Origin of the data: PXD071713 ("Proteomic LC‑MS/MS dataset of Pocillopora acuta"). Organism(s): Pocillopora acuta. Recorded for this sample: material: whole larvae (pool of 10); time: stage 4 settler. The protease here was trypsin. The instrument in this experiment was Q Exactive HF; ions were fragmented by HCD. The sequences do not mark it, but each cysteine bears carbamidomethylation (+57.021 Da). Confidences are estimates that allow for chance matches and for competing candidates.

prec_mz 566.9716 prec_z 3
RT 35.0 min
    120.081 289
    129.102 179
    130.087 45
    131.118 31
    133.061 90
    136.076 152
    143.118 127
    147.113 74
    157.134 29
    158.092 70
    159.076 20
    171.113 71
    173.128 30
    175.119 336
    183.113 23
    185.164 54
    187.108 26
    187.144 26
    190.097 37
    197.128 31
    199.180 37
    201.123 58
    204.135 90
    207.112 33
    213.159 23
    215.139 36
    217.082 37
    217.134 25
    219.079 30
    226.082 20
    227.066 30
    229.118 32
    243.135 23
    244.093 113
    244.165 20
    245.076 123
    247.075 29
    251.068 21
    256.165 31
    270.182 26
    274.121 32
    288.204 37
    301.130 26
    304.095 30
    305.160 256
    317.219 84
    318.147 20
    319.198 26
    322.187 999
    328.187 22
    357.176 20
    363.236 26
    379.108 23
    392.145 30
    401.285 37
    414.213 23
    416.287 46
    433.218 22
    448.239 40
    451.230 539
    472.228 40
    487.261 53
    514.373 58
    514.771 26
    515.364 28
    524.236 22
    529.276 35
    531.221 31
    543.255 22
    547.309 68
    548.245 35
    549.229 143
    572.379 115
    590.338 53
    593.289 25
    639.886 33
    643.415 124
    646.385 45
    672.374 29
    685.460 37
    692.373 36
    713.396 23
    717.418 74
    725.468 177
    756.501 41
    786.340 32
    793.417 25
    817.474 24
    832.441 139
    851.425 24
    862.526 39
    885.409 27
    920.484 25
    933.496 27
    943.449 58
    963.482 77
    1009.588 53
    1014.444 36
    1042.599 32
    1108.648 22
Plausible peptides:
* DQIYHEVELGVVIGK 99%
Modified residues: none
Matched intensity: 17%
Bond coverage: 12 of 14
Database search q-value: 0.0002
Precursor neutral mass: 1697.893 Da
Annotated peaks: 147.113: y1; 204.135: y2; 317.219: y3; 416.287: y4; 572.379: y6; 685.460: y7; 1042.599: y10; 590.338: y11 2+; 244.093: b2; 357.176: b3; 786.340: b6; 885.409: b7; 1014.444: b8; 129.102: y1-H2O; 130.087: y1-NH3; 187.108: y2-NH3; 226.082: b2-H2O; 227.066: b2-NH3; 136.076: imm. Y